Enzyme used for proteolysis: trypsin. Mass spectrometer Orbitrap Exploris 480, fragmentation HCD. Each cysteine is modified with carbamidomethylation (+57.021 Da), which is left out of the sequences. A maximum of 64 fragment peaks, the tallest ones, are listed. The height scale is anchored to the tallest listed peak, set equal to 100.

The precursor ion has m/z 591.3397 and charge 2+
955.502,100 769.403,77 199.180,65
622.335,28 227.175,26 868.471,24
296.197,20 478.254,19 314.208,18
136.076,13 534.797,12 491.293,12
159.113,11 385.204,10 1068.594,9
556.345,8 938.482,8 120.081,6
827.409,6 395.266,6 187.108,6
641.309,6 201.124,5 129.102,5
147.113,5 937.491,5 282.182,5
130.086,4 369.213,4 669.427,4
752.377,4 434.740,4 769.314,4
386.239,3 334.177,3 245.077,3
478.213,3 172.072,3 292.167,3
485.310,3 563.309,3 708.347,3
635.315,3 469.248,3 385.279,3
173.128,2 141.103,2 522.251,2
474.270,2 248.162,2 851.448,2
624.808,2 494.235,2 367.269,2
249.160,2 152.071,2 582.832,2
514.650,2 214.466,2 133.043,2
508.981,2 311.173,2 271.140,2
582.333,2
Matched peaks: 147.113 (y1 +K); 248.162 (y2 +T); 491.293 (y4 +SR); 622.335 (y5 +M); 769.403 (y6 +F); 385.204 (y6++); 868.471 (y7 +V); 434.740 (y7++); 955.502 (y8 +S); 478.254 (y8++); 1068.594 (y9 +L); 534.797 (y9++); 227.175 (b2 +LL); 314.208 (b3 +S); 129.102 (y1-H2O); 130.086 (y1-NH3); 474.270 (y4-NH3); 752.377 (y6-NH3); 851.448 (y7-NH3); 937.491 (y8-H2O); 938.482 (y8-NH3); 469.248 (y8-H2O++); 296.197 (b3-H2O); 395.266 (b4-H2O); 199.180 (a2); 582.333 (precursor-H2O++); 582.832 (precursor-NH3++); 159.113 (internal-SV-CO); 173.128 (internal-LS-CO); 187.108 (internal-SV); 201.124 (internal-LS); 334.177 (internal-SVF); 522.251 (internal-FMSR); 120.081 (Imm-F)
Best match: LLSVFMSRTK (99%)
PTMs: none
Formula: C53H92N14O14S
Precursor error: +0.9 ppm
Intensity explained: 83%
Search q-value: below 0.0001
Precursor neutral mass: 1180.665 Da
Order not shown by the fragments: S7-R8